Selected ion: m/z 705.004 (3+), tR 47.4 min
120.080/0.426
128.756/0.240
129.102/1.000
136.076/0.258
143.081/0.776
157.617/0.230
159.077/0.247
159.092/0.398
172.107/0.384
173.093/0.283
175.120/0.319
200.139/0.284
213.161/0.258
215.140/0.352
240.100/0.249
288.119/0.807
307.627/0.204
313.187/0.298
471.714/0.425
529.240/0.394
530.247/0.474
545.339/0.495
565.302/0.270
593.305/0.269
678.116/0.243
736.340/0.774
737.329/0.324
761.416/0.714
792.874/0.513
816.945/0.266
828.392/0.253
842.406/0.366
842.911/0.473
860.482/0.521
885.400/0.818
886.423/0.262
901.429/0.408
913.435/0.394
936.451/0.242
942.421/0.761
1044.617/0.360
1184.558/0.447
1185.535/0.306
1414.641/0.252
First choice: AATGEVISAEELGGAEVH[Carbamidomethyl]C[Carbamidomethyl]R (confidence 70%)
Fragment annotation: 175.120 -> y1, 529.240 -> y3, 828.392 -> y6, 885.400 -> y7, 942.421 -> y8, 471.714 -> y8(2+), 1184.558 -> y10, 736.340 -> y13(2+), 792.874 -> y14(2+), 842.406 -> y15(2+), 143.081 -> b2, 288.119 -> internal-TGE, 842.911 -> y15(2+)+i

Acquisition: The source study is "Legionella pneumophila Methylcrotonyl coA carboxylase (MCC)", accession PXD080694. The study covers Legionella pneumophila subsp. pneumophila and Legionella pneumophila subsp. pneumophila str. Philadelphia 1. Recorded for this sample: strain: Philadelphia 1 (ATCC 33152); extract: StrepXT affinity purification, SDS-PAGE gel band. Proteins were subjected to digestion with trypsin. Spectra from Orbitrap Exploris 240.